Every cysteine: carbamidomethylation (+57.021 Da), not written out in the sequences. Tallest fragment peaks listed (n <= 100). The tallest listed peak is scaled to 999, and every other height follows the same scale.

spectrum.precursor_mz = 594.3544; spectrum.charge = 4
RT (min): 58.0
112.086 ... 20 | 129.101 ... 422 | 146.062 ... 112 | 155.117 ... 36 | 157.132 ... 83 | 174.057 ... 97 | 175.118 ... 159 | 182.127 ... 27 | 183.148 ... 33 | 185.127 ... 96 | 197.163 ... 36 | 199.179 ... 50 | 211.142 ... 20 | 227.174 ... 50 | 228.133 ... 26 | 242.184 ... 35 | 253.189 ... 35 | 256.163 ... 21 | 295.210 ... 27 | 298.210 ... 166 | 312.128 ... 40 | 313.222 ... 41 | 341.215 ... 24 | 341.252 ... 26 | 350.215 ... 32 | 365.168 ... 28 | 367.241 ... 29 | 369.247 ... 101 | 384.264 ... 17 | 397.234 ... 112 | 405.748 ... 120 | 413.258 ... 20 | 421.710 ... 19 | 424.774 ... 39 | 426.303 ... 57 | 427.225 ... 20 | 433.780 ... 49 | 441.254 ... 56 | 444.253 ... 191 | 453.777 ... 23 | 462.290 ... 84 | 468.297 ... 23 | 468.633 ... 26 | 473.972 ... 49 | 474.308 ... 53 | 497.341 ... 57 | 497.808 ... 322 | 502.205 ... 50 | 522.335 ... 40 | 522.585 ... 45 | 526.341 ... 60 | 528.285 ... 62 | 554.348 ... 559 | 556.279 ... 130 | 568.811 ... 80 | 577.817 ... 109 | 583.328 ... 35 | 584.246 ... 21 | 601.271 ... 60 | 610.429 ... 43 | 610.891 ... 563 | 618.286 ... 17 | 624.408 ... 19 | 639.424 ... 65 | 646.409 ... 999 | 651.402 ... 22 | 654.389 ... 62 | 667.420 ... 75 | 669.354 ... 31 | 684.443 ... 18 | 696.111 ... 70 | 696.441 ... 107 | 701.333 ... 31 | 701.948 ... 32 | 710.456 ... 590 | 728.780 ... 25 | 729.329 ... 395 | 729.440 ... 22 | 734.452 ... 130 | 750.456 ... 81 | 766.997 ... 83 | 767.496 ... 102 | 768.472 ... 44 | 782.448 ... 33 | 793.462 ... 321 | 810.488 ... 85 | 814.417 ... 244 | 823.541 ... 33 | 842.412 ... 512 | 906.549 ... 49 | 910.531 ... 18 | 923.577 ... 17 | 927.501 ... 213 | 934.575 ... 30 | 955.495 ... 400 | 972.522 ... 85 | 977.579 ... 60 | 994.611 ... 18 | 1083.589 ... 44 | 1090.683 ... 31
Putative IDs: {"[+42.0106]-MDGRVQLIKALLALPIRPATR": "99%"}
Modifications: acetylation on the N-terminus
Chemical formula: C106H188N32O27S
Bonds covered: 15 of 20
From protein: Retrotransposon Gag-like protein 8C (RTL8C, A6ZKI3)
Location: 1-21
Species: Homo sapiens
Neutral mass: 2373.388 Da
Order not shown by the fragments: G3-R4, P15-R17, P18-T20
Assignments:
* 112.09 = Imm-R-NH3
* 146.06 = a1
* 157.13 = internal-AL-CO
* 174.06 = b1
* 175.12 = y1
* 183.15 = internal-LP-CO
* 185.13 = internal-AL
* 199.18 = internal-LI-CO
* 211.14 = internal-LP
* 227.17 = internal-LI
* 228.13 = internal-VQ
* 242.18 = internal-IK
* 298.21 = internal-ALL
* 313.22 = internal-IKA
* 341.22 = internal-VQL
* 365.17 = b6++
* 367.24 = internal-PIR
* 369.25 = internal-ALLA
* 397.23 = y7-NH3++
* 405.75 = y7++
* 421.71 = b7++
* 426.30 = internal-LIKA
* 427.23 = y4-NH3
* 441.25 = internal-GRVQ
* 444.25 = y4
* 453.78 = y8-NH3++
* 462.29 = y8++
* 473.97 = y13+++
* 474.31 = y13+++ M+1
* 497.81 = y9++
* 502.21 = b4
* 522.34 = y19++++
* 522.59 = y19++++ M+1
* 554.35 = y10++
* 568.81 = b10-H2O++
* 577.82 = b10++
* 583.33 = y5-NH3
* 584.25 = b5-NH3
* 601.27 = b5
* 610.89 = y11++
* 646.41 = y12++
* 696.11 = y19+++
* 696.44 = y19+++ M+1
* 701.33 = a6
* 701.95 = y13-NH3++
* 710.46 = y13++
* 729.33 = b6
* 734.45 = y20+++
* 767.00 = y14++
* 767.50 = y14++ M+1
* 793.46 = y7-NH3
* 810.49 = y7
* 814.42 = a7
* 823.54 = y15++
* 842.41 = b7
* 906.55 = y8-NH3
* 923.58 = y8
* 927.50 = a8
* 955.50 = b8
* 977.58 = y9-NH3
* 994.61 = y9
* 1083.59 = b9

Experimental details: The sample derives from Homo sapiens. The digest was prepared with trypsin. Precursor fragmentation: HCD.